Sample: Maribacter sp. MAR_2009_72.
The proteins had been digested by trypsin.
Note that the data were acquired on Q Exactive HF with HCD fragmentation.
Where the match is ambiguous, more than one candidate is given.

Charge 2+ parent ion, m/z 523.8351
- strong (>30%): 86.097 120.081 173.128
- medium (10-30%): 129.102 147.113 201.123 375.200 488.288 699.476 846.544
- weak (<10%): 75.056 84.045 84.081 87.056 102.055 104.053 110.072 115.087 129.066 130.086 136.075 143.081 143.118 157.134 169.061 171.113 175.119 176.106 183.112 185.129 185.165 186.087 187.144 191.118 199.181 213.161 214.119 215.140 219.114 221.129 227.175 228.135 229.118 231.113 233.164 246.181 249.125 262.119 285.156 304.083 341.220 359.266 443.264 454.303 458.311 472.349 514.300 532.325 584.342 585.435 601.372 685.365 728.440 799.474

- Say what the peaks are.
  84.08 [imm. K-NH3], 86.10 [imm. L/I], 87.06 [imm. N], 120.08 [imm. F], 129.10 [y_1-H2O], 130.09 [y_1-NH3], 147.11 [y_1], 173.13 [a_2], 183.11 [b_2-H2O], 185.17 [internal-IV-CO], 199.18 [internal-LL-CO], 201.12 [b_2], 213.16 [internal-IV], 227.18 [internal-LL], 228.14 [internal-NL], 246.18 [y_2], 262.12 [internal-FN], 341.22 [internal-NLL], 359.27 [y_3], 375.20 [internal-LFN], 454.30 [internal-NLLI], 472.35 [y_4], 488.29 [internal-LFNL], 585.44 [y_5], 699.48 [y_6], 846.54 [y_7]

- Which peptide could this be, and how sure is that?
  SLFNLLIVK (prob. 85%); alternatively SLFNLLLVK (prob. 15%)

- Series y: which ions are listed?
  y1, y2, y3, y4, y5, y6 and y7.

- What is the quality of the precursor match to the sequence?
  The error is +2.0 ppm, given a calculated m/z of 523.8341.